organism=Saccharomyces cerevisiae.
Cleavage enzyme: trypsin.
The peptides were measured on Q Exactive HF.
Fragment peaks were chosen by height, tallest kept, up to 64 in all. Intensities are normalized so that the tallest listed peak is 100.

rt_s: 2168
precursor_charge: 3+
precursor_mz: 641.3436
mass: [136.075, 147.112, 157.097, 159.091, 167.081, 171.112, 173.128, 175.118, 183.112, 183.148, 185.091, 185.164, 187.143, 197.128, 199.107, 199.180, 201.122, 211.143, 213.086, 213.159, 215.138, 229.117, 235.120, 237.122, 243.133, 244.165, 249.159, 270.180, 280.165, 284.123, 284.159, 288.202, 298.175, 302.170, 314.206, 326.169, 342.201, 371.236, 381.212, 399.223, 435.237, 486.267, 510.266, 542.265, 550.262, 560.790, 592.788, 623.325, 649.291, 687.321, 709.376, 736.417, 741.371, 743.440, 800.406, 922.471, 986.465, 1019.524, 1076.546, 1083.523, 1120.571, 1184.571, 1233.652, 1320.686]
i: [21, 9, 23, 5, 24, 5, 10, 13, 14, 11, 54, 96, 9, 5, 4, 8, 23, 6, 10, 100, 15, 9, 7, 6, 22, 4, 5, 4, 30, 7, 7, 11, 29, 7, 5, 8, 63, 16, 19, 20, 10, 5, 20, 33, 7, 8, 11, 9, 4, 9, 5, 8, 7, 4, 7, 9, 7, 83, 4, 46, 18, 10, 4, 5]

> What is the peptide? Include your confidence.
VLEVPSITPGELHDLM(ox)R [90%]

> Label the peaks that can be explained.
- 175.12: y1
- 185.16: a2
- 213.16: b2
- 280.17: PSI-H2O internal
- 284.12: PGE internal
- 284.16: VPS internal
- 298.18: PSI internal
- 302.17: SIT internal
- 314.21: a3
- 326.17: EVP internal
- 342.20: b3
- 371.24: y3-CH4SO
- 399.22: PSIT internal
- 435.24: y3
- 486.27: y4-CH4SO
- 510.27: y9-CH4SO^2
- 542.27: y9^2
- 550.26: y4
- 560.79: y10-CH4SO^2
- 592.79: y10^2
- 623.33: y5-CH4SO
- 649.29: PGELHD internal
- 687.32: y5
- 709.38: y13-CH4SO^2
- 741.37: y13^2
- 800.41: y6
- 922.47: y8-CH4SO
- 986.47: y8
- 1019.52: y9-CH4SO
- 1083.52: y9
- 1120.57: y10-CH4SO
- 1184.57: y10
- 1233.65: y11-CH4SO
- 1320.69: y12-CH4SO

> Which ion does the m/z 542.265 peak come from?
m/z 542.265 is identified as y9^2, representing the last 9 residues (PGELHDLMR), charge 2+.

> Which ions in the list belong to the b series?
b2 and b3.

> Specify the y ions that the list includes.
y1, y3, y4, y5, y6, y8, y9, y10 and y13.